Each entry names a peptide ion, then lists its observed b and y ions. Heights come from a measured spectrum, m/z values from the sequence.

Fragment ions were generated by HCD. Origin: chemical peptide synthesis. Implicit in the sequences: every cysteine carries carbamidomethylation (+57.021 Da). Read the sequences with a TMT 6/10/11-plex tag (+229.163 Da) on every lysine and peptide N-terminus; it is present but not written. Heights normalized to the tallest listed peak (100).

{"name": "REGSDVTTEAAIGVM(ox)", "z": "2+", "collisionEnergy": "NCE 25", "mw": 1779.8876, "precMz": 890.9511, "msms": {"166.053": [51.0, "y1"],"265.122": [16.0, "y2"],"322.143": [30.0, "y3"],"386.271": [3.0, "b1"],"435.227": [25.0, "y4"],"506.264": [8.0, "y5"],"515.314": [3.0, "b2"],"538.283": [2.0, "b8 2+"],"577.301": [5.0, "y6"],"602.804": [14.0, "b9 2+"],"638.323": [21.0, "b10 2+"],"673.841": [77.0, "b11 2+"],"706.344": [1.0, "y7"],"730.383": [76.0, "b12 2+"],"758.894": [86.0, "b13 2+"],"774.394": [25.0, "b5"],"807.392": [1.0, "y8"],"808.428": [100.0, "b14 2+"],"873.463": [8.0, "b6"],"908.439": [2.0, "y9"],"974.510": [4.0, "b7"],"1007.508": [4.0, "y10"],"1075.558": [4.0, "b8"],"1204.601": [12.0, "b9"],"1275.638": [12.0, "b10"],"1346.675": [24.0, "b11"],"1459.759": [28.0, "b12"],"1516.781": [8.0, "b13"],"1615.849": [6.0, "b14"]}}

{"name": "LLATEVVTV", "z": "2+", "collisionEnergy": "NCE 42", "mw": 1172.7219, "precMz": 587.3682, "msms": {"118.086": [6.0, "y1"],"219.134": [30.0, "y2"],"343.254": [54.0, "b1"],"456.338": [35.0, "b2"],"527.375": [22.0, "b3"],"628.423": [23.0, "b4"],"757.466": [100.0, "b5"],"856.534": [26.0, "b6"],"955.603": [1.0, "b7"]}}

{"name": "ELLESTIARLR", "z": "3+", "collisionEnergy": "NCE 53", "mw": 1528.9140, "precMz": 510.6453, "msms": {"175.119": [37.0, "y1"],"258.174": [2.0, "y4 2+"],"288.203": [11.0, "y2"],"314.716": [1.0, "y5 2+"],"359.213": [100.0, "b1"],"365.240": [1.0, "y6 2+"],"408.756": [3.0, "y7 2+"],"444.304": [23.0, "y3"],"472.297": [76.0, "b2"],"515.341": [3.0, "y4"],"585.381": [25.0, "b3"],"628.425": [1.0, "y5"],"714.424": [10.0, "b4"],"801.456": [3.0, "b5"],"816.505": [2.0, "y7"]}}

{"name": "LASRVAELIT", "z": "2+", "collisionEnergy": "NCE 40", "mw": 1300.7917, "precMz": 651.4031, "msms": {"120.066": [4.0, "y1"],"233.150": [6.0, "y2"],"343.254": [11.0, "b1"],"378.750": [2.0, "b5 2+"],"414.291": [9.0, "b2"],"478.790": [100.0, "b7 2+"],"501.323": [4.0, "b3"],"535.332": [44.0, "b8 2+"],"591.874": [15.0, "b9 2+"],"657.424": [2.0, "b4"],"827.530": [2.0, "b6"],"888.515": [2.0, "y8"],"956.573": [15.0, "b7"],"959.552": [7.0, "y9"],"1069.657": [7.0, "b8"]}}

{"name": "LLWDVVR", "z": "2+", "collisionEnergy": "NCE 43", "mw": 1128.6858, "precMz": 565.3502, "msms": {"175.119": [100.0, "y1"],"274.187": [10.0, "y2"],"343.254": [47.0, "b1"],"373.256": [80.0, "y3"],"456.338": [30.0, "b2"],"488.283": [6.0, "y4"],"642.418": [6.0, "b3"],"674.362": [6.0, "y5"],"757.445": [66.0, "b4"],"787.446": [9.0, "y6"],"856.513": [9.0, "b5"]}}

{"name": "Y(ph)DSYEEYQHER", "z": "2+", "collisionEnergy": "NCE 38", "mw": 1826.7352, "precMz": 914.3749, "msms": {"175.119": [100.0, "y1"],"304.162": [17.0, "y2"],"441.220": [43.0, "y3"],"473.200": [36.0, "b1"],"569.279": [25.0, "y4"],"588.227": [91.0, "b2"],"675.259": [23.0, "b3"],"732.342": [45.0, "y5"],"838.322": [19.0, "b4"],"861.385": [31.0, "y6"],"967.365": [46.0, "b5"],"1096.407": [45.0, "b6"],"1240.523": [70.0, "y9"],"1259.471": [22.0, "b7"],"1355.550": [28.0, "y10"],"1387.529": [37.0, "b8"]}}

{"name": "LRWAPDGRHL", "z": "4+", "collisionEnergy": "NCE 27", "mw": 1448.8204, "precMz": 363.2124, "msms": {"132.102": [12.0, "y1"],"241.645": [81.0, "y4 2+"],"250.181": [6.0, "b2 2+"],"269.161": [2.0, "y2"],"343.221": [3.0, "b3 2+"],"347.685": [5.0, "y6 2+"],"378.740": [23.0, "b4 2+"],"394.563": [25.0, "b8 3+"],"427.266": [3.0, "b5 2+"],"440.249": [20.0, "b9 3+"],"484.779": [100.0, "b6 2+"],"499.355": [1.0, "b2"],"513.290": [2.0, "b7 2+"],"591.341": [16.0, "b8 2+"],"597.310": [5.0, "y5"],"694.363": [2.0, "y6"]}}

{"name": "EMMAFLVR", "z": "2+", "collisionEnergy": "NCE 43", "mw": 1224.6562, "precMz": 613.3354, "msms": {"175.119": [100.0, "y1"],"274.187": [10.0, "y2"],"359.213": [32.0, "b1"],"387.271": [6.0, "y3"],"490.253": [30.0, "b2"],"534.340": [6.0, "y4"],"605.377": [8.0, "y5"],"621.294": [48.0, "b3"],"692.331": [100.0, "b4"],"736.417": [8.0, "y6"],"839.399": [61.0, "b5"],"867.458": [20.0, "y7"],"952.483": [10.0, "b6"]}}

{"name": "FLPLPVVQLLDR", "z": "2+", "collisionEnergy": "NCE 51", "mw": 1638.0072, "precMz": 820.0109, "msms": {"175.119": [61.0, "y1"],"290.146": [5.0, "y2"],"377.239": [100.0, "b1"],"403.230": [4.0, "y3"],"490.323": [59.0, "b2"],"516.314": [5.0, "y4"],"587.375": [9.0, "b3"],"644.373": [2.0, "y5"],"700.460": [35.0, "b4"],"743.441": [3.0, "y6"],"797.512": [1.0, "b5"],"842.509": [2.0, "y7"],"896.581": [3.0, "b6"],"939.562": [4.0, "y8"],"1149.699": [2.0, "y10"]}}

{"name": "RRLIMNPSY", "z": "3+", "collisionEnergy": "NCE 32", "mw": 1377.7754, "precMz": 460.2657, "msms": {"182.081": [7.0, "y1"],"366.166": [2.0, "y3"],"450.294": [4.0, "b5 2+"],"507.316": [100.0, "b6 2+"],"555.842": [3.0, "b7 2+"],"599.358": [7.0, "b8 2+"]}}

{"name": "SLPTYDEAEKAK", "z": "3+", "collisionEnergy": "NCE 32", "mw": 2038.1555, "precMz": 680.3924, "msms": {"317.202": [60.0, "b1"],"376.276": [28.0, "y1"],"402.789": [45.0, "y3 2+"],"430.286": [96.0, "b2"],"447.313": [24.0, "y2"],"467.310": [13.0, "y4 2+"],"502.829": [35.0, "y5 2+"],"527.339": [1.0, "b3"],"567.350": [100.0, "y6 2+"],"624.864": [7.0, "y7 2+"],"628.387": [9.0, "b4"],"706.395": [4.0, "y8 2+"],"756.919": [2.0, "y9 2+"],"791.450": [2.0, "b5"],"796.932": [8.0, "b10 2+"],"804.571": [4.0, "y3"],"805.445": [41.0, "y10 2+"],"832.451": [4.0, "b11 2+"],"861.988": [6.0, "y11 2+"],"906.477": [25.0, "b6"],"1004.650": [1.0, "y5"],"1035.520": [4.0, "b7"],"1106.557": [2.0, "b8"],"1235.599": [2.0, "b9"]}}

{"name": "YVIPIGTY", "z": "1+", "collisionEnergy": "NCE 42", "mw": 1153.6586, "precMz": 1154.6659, "msms": {"182.081": [2.0, "y1"],"393.234": [100.0, "b1"],"492.302": [49.0, "b2"],"605.386": [8.0, "b3"]}}

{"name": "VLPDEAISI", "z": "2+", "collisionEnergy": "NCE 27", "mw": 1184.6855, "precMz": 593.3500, "msms": {"132.102": [6.0, "y1"],"219.134": [49.0, "y2"],"332.218": [5.0, "y3"],"442.323": [11.0, "b2"],"654.402": [6.0, "b4"],"783.445": [27.0, "b5"],"854.482": [100.0, "b6"],"967.566": [42.0, "b7"]}}